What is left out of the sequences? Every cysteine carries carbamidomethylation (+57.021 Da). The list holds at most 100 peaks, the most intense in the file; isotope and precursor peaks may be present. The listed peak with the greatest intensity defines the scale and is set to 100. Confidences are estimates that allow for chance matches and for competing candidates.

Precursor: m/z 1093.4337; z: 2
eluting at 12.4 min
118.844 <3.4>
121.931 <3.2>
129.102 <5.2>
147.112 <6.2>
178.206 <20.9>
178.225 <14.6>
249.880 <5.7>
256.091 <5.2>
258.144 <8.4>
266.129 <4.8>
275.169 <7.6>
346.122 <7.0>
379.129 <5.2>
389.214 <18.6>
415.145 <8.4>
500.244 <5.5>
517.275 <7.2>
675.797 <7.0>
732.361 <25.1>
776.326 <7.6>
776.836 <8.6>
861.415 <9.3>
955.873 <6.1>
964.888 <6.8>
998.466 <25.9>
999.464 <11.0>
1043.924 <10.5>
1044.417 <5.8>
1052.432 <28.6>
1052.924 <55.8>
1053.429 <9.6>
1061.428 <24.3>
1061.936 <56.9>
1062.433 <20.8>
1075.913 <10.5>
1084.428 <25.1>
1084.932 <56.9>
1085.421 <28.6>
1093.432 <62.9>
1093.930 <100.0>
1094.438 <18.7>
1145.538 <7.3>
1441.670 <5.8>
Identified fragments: y1 +K (147.11), y2 +Q (275.17), y3 +N (389.21), y4 +Q (517.28), y6 +SQ (732.36), y7 +E (861.42), y8 +H (998.47), y9 +F (1145.54), y13++ (776.33), b3 +EES (346.12), y1-H2O (129.10), y2-NH3 (258.14), y4-NH3 (500.24), y17-NH3++ (955.87), b4-H2O (415.15), prec-CH4SO++ (1061.43), prec-H2O++ (1084.43), prec-NH3++ (1084.93), prec++ (1093.43), y13++ iso1 (776.84), y8 iso1 (999.46), prec-CH4SO++ iso1 (1061.94), prec-CH4SO++ iso2 (1062.43), prec-NH3++ iso1 (1085.42), prec++ iso1 (1093.93), prec++ iso2 (1094.44)
Best hit: EESSSDSDM[Oxidation]GFHESQQNQK
Match confidence: 99%
PTMs: oxidation on M9 | Chemical formula: C85H128N26O40S | Precursor mass error: +1.2 ppm | Matched intensity: 74% | Bond coverage: 10 of 18 | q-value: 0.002 | Residues whose order the peaks leave open: E1-S3, S4-D6, S7-G10, S14-Q15

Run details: Experimental condition: run type: standard; material: synthetic tryptic peptide pool. The mass spectrometer used was Orbitrap Fusion ETD, with HCD as the fragmentation method. No biological sample was used; the peptides were synthesised.